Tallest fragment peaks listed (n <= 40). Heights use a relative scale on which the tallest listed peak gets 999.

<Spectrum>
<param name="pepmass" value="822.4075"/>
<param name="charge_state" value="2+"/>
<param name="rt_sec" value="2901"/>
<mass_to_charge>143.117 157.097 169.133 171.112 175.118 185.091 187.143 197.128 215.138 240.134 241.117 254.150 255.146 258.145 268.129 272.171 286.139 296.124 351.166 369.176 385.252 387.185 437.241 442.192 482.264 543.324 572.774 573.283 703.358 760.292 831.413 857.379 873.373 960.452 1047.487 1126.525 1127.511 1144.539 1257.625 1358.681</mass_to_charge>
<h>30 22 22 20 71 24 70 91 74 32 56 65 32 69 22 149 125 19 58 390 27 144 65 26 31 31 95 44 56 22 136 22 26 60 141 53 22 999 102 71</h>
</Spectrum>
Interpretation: DGITLPSEQC[Carbamidomethyl]SALPR
Estimated probability: 99%
Modified residues: carbamidomethylation on C10 | Molecular formula: C68H114N20O25S | Calculated monoisotopic mass: 1642.7985 Da | Precursor error: +1.2 ppm | Backbone bonds with an ion: 11 of 14 | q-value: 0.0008 | Organism: Homo sapiens
Fragment assignments:
143.117,int. GI-28
157.097,int. PS-28
171.112,int. GI
175.118,y1
185.091,int. PS
187.143,int. IT-28
197.128,int. IT-18
215.138,int. IT
255.146,y2-17
258.145,a3
268.129,b3-18
272.171,y2
286.139,b3
369.176,b4-18
385.252,y3
387.185,b4
442.192,int. PSEQ
482.264,b5-18
543.324,y5
572.774,y10^2
703.358,y6
831.413,y7
960.452,y8
1047.487,y9
1126.525,y10-18
1127.511,y10-17
1144.539,y10
1257.625,y11
1358.681,y12

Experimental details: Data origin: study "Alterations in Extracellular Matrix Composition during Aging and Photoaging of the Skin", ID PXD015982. Source species: Homo sapiens. Sample details: material: skin, forearm (sun-exposed). The protease used was trypsin. Recorded on LTQ Orbitrap Velos.